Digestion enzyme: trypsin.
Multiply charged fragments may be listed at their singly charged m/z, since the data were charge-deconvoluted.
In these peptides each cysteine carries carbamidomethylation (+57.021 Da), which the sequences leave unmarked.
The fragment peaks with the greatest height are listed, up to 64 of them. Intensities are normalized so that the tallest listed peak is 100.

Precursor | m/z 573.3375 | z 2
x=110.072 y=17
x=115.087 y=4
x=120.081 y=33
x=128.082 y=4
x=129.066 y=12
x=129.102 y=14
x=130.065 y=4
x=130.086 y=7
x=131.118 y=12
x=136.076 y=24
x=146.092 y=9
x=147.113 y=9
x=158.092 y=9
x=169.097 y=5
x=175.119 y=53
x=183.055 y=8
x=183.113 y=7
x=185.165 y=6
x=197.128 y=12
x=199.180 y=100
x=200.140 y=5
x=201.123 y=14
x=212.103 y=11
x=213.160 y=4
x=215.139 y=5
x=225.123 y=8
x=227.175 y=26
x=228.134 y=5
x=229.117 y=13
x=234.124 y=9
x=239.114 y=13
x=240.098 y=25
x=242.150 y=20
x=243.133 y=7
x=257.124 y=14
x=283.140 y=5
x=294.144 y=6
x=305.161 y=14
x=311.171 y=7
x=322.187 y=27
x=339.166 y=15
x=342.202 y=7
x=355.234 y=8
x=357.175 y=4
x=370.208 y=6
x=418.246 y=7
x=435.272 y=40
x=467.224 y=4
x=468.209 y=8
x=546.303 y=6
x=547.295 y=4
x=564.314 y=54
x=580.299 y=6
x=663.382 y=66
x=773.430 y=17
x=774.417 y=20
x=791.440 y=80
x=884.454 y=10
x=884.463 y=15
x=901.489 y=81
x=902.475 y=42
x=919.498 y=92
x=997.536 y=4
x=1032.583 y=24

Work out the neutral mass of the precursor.
(m/z − 1.00728) × 2 = 1144.660 Da.

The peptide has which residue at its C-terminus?
R, that is, arginine.

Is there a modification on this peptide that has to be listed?
No, there is none to report.

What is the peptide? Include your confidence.
ILQQVELFR
Match confidence: 99%

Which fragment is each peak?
[(120.081, "imm. F"), (158.092, "y1-NH3"), (175.119, "y1"), (199.180, "a2"), (200.140, "internal QV-CO"), (201.123, "internal VE-CO"), (215.139, "internal EL-CO"), (225.123, "internal EL-H2O"), (227.175, "b2"), (228.134, "internal QV"), (229.117, "internal VE"), (242.150, "internal LQ"), (243.133, "internal EL"), (257.124, "internal QQ"), (305.161, "y2-NH3"), (322.187, "y2"), (339.166, "internal QVE-H2O"), (342.202, "internal VEL"), (355.234, "b3"), (357.175, "internal QVE"), (370.208, "internal LQQ"), (418.246, "y3-NH3"), (435.272, "y3"), (546.303, "y4-H2O"), (564.314, "y4"), (663.382, "y5"), (773.430, "y6-H2O"), (774.417, "y6-NH3"), (791.440, "y6"), (901.489, "y7-H2O"), (902.475, "y7-NH3"), (919.498, "y7"), (1032.583, "y8")]

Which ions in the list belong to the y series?
y1, y2, y3, y4, y5, y6, y7 and y8.

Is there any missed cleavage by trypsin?
No missed cleavages.